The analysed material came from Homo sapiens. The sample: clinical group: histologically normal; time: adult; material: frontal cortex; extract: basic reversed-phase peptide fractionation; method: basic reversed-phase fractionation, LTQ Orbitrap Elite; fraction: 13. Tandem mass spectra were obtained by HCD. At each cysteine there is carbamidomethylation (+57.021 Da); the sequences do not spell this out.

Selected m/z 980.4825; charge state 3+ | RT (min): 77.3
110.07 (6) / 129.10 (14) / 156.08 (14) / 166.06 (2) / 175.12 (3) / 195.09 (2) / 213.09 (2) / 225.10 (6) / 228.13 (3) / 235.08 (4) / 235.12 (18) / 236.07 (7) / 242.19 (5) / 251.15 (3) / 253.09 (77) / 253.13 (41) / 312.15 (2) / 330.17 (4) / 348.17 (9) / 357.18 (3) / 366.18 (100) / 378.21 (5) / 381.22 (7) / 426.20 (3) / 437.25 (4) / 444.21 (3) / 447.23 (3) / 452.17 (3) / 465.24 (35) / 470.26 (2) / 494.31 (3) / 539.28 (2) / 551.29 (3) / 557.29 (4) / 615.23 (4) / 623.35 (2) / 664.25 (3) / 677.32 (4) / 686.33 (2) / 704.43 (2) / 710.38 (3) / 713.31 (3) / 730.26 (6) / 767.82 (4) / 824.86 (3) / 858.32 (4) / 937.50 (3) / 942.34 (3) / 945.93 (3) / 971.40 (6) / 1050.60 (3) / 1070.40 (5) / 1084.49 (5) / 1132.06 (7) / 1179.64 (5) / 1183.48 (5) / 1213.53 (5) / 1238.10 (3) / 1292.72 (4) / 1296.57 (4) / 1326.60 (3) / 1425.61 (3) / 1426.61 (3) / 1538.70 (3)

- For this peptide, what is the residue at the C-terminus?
  Histidine [H].

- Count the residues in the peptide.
  Its length is 25 residues.

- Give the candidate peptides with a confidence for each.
  DHLVPDPGCHYDQLIEINLSELKPH
How sure: confident
Lower-ranked matches: none in contention

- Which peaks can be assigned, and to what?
  156.08 = y1 +H, 253.13 = y2 +P, 381.22 = y3 +K, 494.31 = y4 +L, 623.35 = y5 +E, 710.38 = y6 +S, 937.50 = y8 +NL, 1050.60 = y9 +I, 1179.64 = y10 +E, 1292.72 = y11 +I, 1132.06 = y19^2, 1238.10 = y21^2 +PD, 253.09 = b2 +DH, 366.18 = b3 +L, 465.24 = b4 +V, 677.32 = b6 +PD, 767.82 = b13^2, 235.12 = y2-18, 235.08 = b2-18, 348.17 = b3-18, 447.23 = b4-18, 225.10 = a2, 437.25 = a4, 213.09 = int(PD), 228.13 = int(IN), 242.19 = int(LK), 251.15 = int(HL), 312.15 = int(VPD), 330.17 = int(LSE), 357.18 = int(DQL), 444.21 = int(NLSE), 452.17 = int(PGCH), 470.26 = int(DQLI), 615.23 = int(PGCHY), 664.25 = int(PDPGCH), 730.26 = int(PGCHYD), 110.07 = H immonium